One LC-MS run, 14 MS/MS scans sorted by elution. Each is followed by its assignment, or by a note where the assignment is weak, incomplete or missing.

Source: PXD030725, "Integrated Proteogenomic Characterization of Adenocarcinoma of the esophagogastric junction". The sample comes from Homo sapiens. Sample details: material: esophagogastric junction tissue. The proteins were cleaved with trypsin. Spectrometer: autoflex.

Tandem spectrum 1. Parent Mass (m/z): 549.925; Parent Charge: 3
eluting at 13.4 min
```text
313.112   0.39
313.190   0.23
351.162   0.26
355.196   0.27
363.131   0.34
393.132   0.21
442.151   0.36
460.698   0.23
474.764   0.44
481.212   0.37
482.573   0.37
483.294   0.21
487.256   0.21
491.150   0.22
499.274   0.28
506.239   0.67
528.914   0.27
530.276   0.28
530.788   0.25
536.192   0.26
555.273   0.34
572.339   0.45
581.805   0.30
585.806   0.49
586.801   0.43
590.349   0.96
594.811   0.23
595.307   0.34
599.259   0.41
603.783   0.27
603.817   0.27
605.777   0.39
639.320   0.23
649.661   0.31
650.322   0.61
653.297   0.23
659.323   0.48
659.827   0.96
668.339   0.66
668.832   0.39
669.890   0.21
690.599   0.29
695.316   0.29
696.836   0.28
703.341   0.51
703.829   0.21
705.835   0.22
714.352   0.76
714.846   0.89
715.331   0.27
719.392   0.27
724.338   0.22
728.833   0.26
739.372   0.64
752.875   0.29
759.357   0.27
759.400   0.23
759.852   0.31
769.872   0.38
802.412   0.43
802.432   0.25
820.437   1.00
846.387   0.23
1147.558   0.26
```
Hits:
1) DSQE(-18.01)EEKTEALTSAK: 10%
2) DSQEEE(-18.01)KTEALTSAK: 10%
3) DSQEE(-18.01)EKTEALTSAK: 5%
4) D(-18.01)SQEEEKTEALTSAK: 5%
Measured neutral mass: 1646.753 Da
Annotation under the best match:
  313.112 b3-H2O
  442.151 b4
  474.764 y9^2
  482.573 y13^3
  530.788 y10-NH3^2
  572.339 y6-H2O
  590.349 y6
  594.811 y11-H2O^2
  595.307 y11-NH3^2
  603.817 y11^2
  650.322 y12-H2O^2
  659.323 y12^2
  714.352 y13-H2O^2
  714.846 y13-NH3^2
  719.392 y7
  802.432 y8-H2O
  820.437 y8

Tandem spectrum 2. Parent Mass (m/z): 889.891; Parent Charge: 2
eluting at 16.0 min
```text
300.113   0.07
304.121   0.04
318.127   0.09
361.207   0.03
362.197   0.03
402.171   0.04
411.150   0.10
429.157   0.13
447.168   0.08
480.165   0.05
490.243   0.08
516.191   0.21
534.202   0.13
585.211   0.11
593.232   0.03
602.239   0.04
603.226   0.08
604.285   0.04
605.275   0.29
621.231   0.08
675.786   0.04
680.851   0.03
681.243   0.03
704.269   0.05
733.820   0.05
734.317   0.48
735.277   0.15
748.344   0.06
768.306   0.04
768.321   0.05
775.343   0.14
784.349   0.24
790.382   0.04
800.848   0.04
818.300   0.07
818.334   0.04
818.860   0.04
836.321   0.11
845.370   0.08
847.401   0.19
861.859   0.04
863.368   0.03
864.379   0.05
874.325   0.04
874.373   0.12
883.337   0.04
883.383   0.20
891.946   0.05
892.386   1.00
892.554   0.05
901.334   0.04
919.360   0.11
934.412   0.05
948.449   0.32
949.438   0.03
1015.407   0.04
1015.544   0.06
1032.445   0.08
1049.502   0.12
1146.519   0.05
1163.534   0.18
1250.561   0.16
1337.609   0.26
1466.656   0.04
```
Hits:
1) THYSNIEAN(+0.98)ESEEVR: 50%
Measured neutral mass: 1777.767 Da
Annotation:
  402.171 b3
  748.344 y6
  845.370 b7
  863.368 y7
  934.412 y8

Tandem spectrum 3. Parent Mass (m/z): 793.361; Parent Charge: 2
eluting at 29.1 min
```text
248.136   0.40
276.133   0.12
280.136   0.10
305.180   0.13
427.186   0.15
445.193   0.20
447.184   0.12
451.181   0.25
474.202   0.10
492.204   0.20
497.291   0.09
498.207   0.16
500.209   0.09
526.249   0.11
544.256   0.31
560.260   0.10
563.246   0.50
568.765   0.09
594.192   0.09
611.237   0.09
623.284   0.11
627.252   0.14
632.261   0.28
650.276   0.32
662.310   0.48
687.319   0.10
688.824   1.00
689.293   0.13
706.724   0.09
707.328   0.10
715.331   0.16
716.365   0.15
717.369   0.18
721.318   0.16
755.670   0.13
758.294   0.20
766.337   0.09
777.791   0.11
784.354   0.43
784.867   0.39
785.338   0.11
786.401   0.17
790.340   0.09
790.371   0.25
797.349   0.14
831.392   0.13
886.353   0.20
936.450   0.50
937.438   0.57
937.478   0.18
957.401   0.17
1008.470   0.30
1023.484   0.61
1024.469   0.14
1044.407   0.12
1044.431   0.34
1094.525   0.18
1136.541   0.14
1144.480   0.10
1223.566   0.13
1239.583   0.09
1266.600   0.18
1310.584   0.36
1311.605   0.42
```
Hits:
1) (+57.02)-FASEASGYQDNIAR: 35%
Measured neutral mass: 1584.707 Da
Annotation:
  248.136 a2
  276.133 b2
  474.202 b4-H2O
  492.204 b4
  563.246 b5
  632.261 b6-H2O
  650.276 b6
  689.293 b7-H2O
  716.365 y6
  784.354 parent-H2O^2
  936.450 y8
  1023.484 y9
  1094.525 y10
  1223.566 y11
  1310.584 y12

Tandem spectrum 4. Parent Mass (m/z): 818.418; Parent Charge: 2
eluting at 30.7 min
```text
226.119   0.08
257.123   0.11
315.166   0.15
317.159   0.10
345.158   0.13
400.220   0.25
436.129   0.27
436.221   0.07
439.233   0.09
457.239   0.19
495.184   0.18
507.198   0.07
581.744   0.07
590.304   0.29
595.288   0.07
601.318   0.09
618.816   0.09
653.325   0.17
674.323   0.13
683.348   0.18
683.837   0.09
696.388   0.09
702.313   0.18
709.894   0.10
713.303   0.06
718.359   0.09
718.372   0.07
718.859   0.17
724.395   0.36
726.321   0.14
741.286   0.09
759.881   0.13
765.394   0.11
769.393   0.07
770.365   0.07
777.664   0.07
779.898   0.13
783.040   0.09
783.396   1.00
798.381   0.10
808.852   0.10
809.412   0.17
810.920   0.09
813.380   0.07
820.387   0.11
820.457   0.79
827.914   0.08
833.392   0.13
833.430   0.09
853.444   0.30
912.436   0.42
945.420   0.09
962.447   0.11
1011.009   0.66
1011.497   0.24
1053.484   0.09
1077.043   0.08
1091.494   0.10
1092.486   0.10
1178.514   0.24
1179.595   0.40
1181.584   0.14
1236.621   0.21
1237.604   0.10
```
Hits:
1) VTAQGPGLEPSGNIAN(-17.03)K: 30%
2) VTAQGPGLEPSGN(-17.03)IANK: 5%
Measured neutral mass: 1634.821 Da
Annotation under the best match:
  226.119 y2-H2O
  257.123 int. AQG
  315.166 y3
  400.220 b4
  439.233 b5-H2O
  457.239 b5
  590.304 y12^2
  618.816 y13^2
  674.323 y14-NH3^2
  718.359 y15^2
  724.395 b8
  759.881 y16-H2O^2
  765.394 y8-H2O
  783.396 y8
  809.412 parent-H2O^2
  853.444 b9
  912.436 y9
  1179.595 y12
  1236.621 y13

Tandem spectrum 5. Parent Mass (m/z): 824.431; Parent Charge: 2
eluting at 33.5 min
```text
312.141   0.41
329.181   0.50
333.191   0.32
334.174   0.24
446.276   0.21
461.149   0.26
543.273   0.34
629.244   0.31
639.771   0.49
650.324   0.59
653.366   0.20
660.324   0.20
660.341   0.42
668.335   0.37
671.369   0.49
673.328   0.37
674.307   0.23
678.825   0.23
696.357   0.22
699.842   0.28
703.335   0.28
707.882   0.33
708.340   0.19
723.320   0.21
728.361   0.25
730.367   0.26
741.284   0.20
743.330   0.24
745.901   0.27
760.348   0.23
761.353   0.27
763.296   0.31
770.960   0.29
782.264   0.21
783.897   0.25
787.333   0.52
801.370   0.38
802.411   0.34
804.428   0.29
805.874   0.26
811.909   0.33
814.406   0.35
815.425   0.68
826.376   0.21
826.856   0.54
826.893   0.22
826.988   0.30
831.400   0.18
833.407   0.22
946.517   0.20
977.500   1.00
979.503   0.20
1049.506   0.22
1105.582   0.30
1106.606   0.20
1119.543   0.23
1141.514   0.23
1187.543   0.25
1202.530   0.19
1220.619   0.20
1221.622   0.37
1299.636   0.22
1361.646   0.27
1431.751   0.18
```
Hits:
1) TGVAVN(+0.98)KPAEFTVDAK: 60%
Measured neutral mass: 1646.847 Da
Annotation:
  329.181 b4
  543.273 b6
  653.366 b7-H2O
  660.341 y12^2
  671.369 b7
  815.425 parent-H2O^2
  977.500 y9
  1105.582 y10
  1220.619 y11

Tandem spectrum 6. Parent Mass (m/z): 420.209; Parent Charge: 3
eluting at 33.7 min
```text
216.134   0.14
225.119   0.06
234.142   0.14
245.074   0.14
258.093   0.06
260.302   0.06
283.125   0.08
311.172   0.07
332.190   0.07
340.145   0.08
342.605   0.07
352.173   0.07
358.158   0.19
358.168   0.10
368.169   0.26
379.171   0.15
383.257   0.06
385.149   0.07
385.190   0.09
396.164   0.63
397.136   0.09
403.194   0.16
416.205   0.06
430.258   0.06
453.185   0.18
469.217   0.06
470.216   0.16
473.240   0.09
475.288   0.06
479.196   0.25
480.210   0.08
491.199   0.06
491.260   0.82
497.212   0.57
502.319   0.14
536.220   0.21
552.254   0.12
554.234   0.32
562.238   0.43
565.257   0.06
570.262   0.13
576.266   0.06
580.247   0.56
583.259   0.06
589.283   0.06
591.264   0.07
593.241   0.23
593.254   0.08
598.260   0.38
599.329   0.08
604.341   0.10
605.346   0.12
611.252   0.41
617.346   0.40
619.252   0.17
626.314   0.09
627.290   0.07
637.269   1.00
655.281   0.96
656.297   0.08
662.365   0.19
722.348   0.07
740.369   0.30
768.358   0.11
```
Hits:
1) (-18.01)-EFHTTGLAWSK: 75%
Measured neutral mass: 1257.605 Da
Annotation:
  216.134 y2-H2O
  234.142 y2
  368.169 a3
  396.164 b3
  403.194 y3-NH3
  469.217 a4
  473.240 y4-H2O
  479.196 b4-H2O
  491.260 y4
  497.212 b4
  570.262 a5
  580.247 b5-H2O
  598.260 b5
  604.341 y5
  637.269 b6-H2O
  655.281 b6
  740.369 a7
  768.358 b7

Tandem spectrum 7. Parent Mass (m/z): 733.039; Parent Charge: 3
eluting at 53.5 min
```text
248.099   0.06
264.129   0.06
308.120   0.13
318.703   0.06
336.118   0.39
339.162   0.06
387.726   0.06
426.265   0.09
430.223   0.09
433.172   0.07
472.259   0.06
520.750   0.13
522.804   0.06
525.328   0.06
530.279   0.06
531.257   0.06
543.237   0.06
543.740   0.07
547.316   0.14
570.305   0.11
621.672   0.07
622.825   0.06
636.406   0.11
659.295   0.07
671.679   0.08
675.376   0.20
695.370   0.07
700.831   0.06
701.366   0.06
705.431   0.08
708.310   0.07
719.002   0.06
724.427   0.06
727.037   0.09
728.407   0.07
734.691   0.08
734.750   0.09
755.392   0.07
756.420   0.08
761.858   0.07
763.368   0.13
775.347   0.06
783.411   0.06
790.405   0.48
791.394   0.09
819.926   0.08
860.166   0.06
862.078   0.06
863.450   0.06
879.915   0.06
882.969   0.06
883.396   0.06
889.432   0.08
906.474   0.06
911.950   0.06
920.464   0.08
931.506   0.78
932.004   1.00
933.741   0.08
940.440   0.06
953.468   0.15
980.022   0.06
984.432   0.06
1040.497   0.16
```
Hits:
1) (+57.02)-YDPSLKPLSVSYDQATSLR: 40%
Measured neutral mass: 2196.095 Da
Annotation:
  308.120 a2
  336.118 b2
  433.172 b3
  520.750 y9^2
  547.316 y5
  570.305 b10-H2O^2
  622.825 b11^2
  636.406 int. PSLKPL
  675.376 y6
  727.037 parent-H2O^3
  790.405 y7
  882.969 y16^2
  911.950 b16^2
  931.506 y17^2
  932.004 y17^2 M+1
  953.468 y8
  980.022 y18-H2O^2
  1040.497 y9

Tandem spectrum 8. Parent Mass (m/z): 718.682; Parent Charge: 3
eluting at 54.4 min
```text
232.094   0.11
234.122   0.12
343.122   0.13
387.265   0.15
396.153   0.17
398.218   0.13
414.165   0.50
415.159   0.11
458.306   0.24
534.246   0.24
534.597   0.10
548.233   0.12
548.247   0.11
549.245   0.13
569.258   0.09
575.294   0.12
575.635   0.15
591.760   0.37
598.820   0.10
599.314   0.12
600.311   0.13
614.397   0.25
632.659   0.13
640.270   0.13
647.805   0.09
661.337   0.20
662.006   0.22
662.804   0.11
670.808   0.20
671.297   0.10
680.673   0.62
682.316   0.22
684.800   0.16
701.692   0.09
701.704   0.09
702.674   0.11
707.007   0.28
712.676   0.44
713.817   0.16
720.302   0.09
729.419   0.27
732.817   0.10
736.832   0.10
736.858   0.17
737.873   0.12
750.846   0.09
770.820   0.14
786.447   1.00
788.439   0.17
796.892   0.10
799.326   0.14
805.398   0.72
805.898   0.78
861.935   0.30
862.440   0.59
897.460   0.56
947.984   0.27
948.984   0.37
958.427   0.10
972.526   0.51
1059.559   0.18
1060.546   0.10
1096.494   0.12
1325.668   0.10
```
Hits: unidentified
Measured neutral mass: 2153.024 Da

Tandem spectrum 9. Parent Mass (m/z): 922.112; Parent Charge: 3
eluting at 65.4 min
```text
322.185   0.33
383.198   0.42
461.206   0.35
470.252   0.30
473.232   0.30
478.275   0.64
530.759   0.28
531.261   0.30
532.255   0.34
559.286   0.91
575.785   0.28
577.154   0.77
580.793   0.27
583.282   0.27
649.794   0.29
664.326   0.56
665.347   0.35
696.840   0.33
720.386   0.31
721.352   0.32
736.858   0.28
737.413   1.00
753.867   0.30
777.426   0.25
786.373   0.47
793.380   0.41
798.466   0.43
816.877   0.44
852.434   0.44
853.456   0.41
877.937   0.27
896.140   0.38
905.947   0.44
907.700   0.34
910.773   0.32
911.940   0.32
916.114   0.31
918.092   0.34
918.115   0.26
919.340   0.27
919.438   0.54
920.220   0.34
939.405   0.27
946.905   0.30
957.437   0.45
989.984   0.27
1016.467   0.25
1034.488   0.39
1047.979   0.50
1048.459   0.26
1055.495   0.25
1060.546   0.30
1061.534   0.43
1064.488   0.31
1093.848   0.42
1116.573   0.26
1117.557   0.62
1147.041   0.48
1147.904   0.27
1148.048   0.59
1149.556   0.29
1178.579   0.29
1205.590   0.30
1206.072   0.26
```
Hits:
1) LQVEPAVDTSGVQC(+57.02)YGPGIEGQ(+0.98)GVFR: 85%
Formula: C120H186N32O41S; Monoisotopic mass: 2763.3174 Da; Share of listed intensity explained: 31%; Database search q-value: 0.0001; Measured neutral mass: 2763.314 Da
Annotation:
  322.185 y2
  470.252 b4
  473.232 y9-H2O^2
  478.275 y4
  559.286 y11^2
  664.326 y6
  720.386 b7-NH3
  737.413 b7
  793.380 y7
  852.434 b8
  916.114 parent-H2O^3
  1055.495 y20-NH3^2
  1060.546 y10
  1117.557 y11
  1148.048 y22^2
  1178.579 b12-H2O

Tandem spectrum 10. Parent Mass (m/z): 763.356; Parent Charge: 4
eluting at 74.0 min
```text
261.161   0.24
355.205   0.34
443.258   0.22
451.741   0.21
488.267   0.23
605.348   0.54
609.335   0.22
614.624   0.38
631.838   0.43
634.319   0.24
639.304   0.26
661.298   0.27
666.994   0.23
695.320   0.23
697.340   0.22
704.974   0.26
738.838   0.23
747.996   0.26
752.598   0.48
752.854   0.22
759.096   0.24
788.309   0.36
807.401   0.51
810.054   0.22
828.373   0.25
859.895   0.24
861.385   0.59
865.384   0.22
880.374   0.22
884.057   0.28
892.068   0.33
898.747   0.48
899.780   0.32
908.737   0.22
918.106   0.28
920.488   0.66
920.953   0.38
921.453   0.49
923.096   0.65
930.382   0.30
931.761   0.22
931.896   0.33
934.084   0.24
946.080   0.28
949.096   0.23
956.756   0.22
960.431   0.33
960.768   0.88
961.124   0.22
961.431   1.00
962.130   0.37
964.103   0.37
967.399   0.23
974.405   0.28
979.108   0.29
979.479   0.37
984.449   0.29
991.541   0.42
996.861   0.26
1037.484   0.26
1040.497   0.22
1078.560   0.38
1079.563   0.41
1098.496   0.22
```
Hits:
1) VADALTNAVAHVDDM(+15.99)PNALSALSDLHAHK plus a calcium ion in place of two protons (+37.947 Da), site not determined: 35%
Measured neutral mass: 3049.395 Da
Annotation:
  355.205 y3
  451.741 y8-H2O^2
  605.348 y5
  631.838 y12^2
  759.096 parent-NH3^4
  807.401 y7
  859.895 y16-NH3^2
  898.747 y25^3
  920.488 y8
  923.096 b27^3
  930.382 b18^2
  960.768 y27^3
  984.449 y28^3
  991.541 y9
  1078.560 y10
  1079.563 y10 M+1
  1098.496 y20^2

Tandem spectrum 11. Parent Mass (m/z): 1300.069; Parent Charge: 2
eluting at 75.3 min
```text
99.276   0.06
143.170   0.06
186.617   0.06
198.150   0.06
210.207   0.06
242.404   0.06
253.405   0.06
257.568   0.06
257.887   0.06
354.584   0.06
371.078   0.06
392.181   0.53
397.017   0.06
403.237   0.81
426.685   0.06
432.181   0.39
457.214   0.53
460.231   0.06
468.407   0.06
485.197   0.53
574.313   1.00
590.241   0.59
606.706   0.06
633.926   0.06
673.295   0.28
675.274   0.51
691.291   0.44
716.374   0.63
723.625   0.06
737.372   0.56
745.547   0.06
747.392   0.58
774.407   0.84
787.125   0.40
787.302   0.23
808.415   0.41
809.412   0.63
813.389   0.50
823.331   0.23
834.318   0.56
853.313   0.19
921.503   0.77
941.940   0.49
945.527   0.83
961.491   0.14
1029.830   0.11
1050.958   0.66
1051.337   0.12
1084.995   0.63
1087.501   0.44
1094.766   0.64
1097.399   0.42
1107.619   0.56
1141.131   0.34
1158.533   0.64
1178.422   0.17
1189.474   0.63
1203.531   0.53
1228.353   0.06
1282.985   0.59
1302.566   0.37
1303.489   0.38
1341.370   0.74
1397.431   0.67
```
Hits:
1) (+26.02)-EEFASTC(+57.02)PDDEEIELAYEQVAK: 40%
Measured neutral mass: 2598.123 Da
Annotation:
  432.181 b3
  485.197 b4-H2O
  574.313 y5
  590.241 b5
  691.291 b6
  737.372 y6
  808.415 y7
  921.503 y8
  1178.422 b10

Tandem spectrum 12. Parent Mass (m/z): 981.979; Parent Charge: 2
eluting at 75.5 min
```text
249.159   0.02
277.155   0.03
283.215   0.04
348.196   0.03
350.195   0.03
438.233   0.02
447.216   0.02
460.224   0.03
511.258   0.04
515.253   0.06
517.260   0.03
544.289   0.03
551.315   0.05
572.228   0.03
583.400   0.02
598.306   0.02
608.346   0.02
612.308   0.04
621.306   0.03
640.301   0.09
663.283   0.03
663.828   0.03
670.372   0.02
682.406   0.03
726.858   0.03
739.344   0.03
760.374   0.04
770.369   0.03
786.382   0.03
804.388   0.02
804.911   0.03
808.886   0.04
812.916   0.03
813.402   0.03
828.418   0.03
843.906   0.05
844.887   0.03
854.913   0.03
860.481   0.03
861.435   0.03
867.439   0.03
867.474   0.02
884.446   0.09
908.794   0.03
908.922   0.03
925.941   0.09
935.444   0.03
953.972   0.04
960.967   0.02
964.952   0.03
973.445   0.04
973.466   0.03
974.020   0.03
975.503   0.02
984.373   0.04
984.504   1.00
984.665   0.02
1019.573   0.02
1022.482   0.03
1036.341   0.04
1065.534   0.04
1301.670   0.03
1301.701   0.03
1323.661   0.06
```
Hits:
1) LYAYEPADTALLLDNMK with a sodium ion in place of a proton (+21.982 Da); the site is not settled: 30%
Measured neutral mass: 1961.943 Da
Annotation:
  249.159 a2
  277.155 b2
  348.196 b3
  511.258 b4
  612.308 a5
  640.301 b5
  726.858 y13^2
  843.906 y15^2
  973.466 parent-NH3^2
  1323.661 y12

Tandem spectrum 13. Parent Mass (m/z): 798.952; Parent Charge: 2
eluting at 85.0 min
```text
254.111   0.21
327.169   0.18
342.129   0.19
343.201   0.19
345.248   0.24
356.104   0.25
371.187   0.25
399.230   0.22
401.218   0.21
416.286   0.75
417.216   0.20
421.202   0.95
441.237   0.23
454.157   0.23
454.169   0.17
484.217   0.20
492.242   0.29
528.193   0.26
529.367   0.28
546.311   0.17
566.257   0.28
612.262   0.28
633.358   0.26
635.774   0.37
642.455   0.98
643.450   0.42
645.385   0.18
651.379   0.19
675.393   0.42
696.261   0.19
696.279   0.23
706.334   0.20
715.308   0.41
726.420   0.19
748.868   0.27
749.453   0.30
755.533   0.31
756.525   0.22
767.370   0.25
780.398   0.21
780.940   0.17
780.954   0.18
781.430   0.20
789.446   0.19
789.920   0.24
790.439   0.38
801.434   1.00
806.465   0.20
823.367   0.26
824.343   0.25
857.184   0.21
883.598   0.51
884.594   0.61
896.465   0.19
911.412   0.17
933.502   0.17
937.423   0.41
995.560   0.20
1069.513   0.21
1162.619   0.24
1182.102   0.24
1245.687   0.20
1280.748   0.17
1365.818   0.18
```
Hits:
1) ETSGN(-17.03)LEQLLLAVVK: 35%
Measured neutral mass: 1595.889 Da
Annotation:
  345.248 y3
  416.286 y4
  454.157 b5-H2O
  529.367 y5
  642.455 y6
  675.393 y13-NH3^2
  696.279 b7-H2O
  755.533 y7
  790.439 parent-NH3^2
  824.343 b8-H2O
  883.598 y8
  937.423 b9-H2O

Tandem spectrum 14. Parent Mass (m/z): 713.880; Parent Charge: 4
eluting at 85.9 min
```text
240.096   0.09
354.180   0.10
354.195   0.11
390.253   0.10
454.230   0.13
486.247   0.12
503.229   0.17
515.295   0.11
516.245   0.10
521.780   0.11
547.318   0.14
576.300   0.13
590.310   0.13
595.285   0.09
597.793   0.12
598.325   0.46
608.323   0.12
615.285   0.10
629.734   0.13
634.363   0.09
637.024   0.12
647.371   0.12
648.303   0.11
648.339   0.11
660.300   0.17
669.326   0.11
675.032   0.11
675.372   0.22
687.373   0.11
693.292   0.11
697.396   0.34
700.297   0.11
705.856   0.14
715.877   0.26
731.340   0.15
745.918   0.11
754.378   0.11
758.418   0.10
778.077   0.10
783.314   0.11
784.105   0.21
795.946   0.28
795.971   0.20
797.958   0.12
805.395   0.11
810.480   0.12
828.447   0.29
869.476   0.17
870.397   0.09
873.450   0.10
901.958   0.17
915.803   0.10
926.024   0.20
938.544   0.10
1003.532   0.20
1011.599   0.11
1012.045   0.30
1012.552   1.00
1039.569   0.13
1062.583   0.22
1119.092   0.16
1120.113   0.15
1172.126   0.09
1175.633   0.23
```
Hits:
1) GISNMLDVN(+0.98)GLFTLSHITQLVLSHNK: 85%
Formula: C126H206N34O39S; Monoisotopic mass: 2851.4902 Da; Share of listed intensity explained: 35%; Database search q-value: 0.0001; Measured neutral mass: 2851.491 Da
Annotation:
  354.180 b4-H2O
  503.229 b5
  598.325 y5
  675.032 y18^3
  675.372 y18^3 M+1
  697.396 y6
  731.340 b7
  784.105 y21^3
  795.946 y14^2
  810.480 y7
  869.476 y15^2
  926.024 y16^2
  938.544 y8
  1003.532 y18-NH3^2
  1012.045 y18^2
  1039.569 y9
  1119.092 y20^2
  1175.633 y21^2